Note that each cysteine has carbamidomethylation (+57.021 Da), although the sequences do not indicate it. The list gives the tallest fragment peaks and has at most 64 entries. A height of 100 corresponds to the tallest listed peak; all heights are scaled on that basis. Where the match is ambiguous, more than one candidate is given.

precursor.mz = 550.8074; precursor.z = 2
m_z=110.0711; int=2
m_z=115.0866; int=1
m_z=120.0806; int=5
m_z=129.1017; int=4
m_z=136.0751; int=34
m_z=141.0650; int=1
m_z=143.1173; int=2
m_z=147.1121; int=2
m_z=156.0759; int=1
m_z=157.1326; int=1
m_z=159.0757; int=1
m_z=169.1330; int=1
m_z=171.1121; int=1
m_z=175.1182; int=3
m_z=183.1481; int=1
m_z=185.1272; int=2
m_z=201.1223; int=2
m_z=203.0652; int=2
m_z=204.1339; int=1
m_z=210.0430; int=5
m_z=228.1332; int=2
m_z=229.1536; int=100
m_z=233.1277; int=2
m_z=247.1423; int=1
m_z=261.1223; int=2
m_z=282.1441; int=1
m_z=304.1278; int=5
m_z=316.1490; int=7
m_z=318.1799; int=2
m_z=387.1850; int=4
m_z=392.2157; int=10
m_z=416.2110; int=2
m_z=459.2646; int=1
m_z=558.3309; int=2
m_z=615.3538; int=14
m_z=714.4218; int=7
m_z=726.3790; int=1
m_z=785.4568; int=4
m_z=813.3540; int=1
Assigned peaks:
| m/z | ion |
|---|---|
| 175.1182 | y1 |
| 203.0652 | b2 |
| 316.1490 | b3 |
| 387.1850 | b4 |
| 459.2646 | y4 |
| 558.3309 | y5 |
| 615.3538 | y6 |
| 714.4218 | y7 |
| 785.4568 | y8 |
Possible identities:
#1 SDLAVGVAVNR - 0.99
Molecular formula: C46H81N15O16; Calculated mass: 1099.5986 Da; Share of listed intensity explained: 18%; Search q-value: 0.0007; Residues the ladder does not order: S1-D2, A8-N10

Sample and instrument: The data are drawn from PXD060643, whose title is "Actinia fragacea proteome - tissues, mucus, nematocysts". The material is from Actinia fragacea. Sample conditions: extract: SDT buffer protein extract, trypsin digest. The digest was prepared with trypsin. Spectra were acquired on Q Exactive HF.